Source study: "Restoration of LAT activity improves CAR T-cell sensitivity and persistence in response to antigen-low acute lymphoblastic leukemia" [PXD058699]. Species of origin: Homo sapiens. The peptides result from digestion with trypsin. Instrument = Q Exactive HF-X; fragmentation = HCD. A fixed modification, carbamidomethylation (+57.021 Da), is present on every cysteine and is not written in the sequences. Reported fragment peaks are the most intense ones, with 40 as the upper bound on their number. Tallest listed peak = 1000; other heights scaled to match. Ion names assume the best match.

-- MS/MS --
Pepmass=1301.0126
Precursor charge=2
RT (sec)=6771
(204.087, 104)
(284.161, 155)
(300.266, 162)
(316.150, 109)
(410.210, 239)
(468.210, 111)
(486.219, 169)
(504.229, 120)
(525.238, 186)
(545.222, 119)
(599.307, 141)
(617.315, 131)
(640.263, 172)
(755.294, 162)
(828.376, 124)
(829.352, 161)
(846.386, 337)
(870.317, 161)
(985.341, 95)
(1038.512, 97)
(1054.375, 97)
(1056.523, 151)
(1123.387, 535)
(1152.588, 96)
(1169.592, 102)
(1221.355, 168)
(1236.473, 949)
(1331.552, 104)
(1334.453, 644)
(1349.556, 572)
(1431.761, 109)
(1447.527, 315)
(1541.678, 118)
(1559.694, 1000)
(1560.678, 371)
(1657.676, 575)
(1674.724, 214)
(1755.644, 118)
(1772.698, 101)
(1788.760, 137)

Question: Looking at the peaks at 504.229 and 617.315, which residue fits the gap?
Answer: The spacing comes out at 113.086. That corresponds to leucine or isoleucine (L/I), residue mass 113.084.

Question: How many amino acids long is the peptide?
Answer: 22 amino acid residues.

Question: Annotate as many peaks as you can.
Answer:
m/z 410.210: y3
m/z 525.238: y4
m/z 640.263: y5
m/z 755.294: y6
m/z 870.317: y7
m/z 985.341: y8
m/z 1755.644: y14
m/z 504.229: b5
m/z 617.315: b6
m/z 846.386: b8
m/z 1056.523: b10
m/z 1169.592: b11
m/z 1054.375: y9-98
m/z 1221.355: y10-98
m/z 1334.453: y11-98
m/z 1447.527: y12-98
m/z 1657.676: y14-98
m/z 1772.698: y15-98
m/z 284.161: b3-18
m/z 486.219: b5-18
m/z 599.307: b6-18
m/z 828.376: b8-18
m/z 829.352: b8-17
m/z 1038.512: b10-18
m/z 1152.588: b11-17
m/z 316.150: internal LSD

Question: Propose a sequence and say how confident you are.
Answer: TSLSDLNDPIILS[Phospho]S[Phospho]DDDDDNDR[Label:13C(6)], confident